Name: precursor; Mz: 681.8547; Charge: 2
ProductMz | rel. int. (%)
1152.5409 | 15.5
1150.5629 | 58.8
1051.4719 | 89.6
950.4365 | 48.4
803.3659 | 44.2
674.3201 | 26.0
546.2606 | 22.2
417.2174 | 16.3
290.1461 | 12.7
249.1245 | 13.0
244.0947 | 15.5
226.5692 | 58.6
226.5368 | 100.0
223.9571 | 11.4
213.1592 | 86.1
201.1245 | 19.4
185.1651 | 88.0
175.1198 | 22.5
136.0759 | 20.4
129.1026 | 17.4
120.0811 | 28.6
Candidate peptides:
* LVVTFEQEGQGR | 99%
Molecular formula: C59H95N17O20
Bond coverage: 8 of 11
Residues whose order the peaks leave open: L1-V2, G9-G11
What each peak is: 120.0811 = immonium F | 175.1198 = y1 | 185.1651 = a2 | 201.1245 = int(VT) | 213.1592 = b2 | 249.1245 = int(TF) | 417.2174 = y4 | 546.2606 = y5 | 674.3201 = y6 | 803.3659 = y7 | 950.4365 = y8 | 1051.4719 = y9 | 1150.5629 = y10

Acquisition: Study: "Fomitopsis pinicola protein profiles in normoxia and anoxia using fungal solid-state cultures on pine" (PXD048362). The sample was sourced from Fomitopsis pinicola. The protein sample was treated with trypsin for digestion. Data were collected on Orbitrap Exploris 480.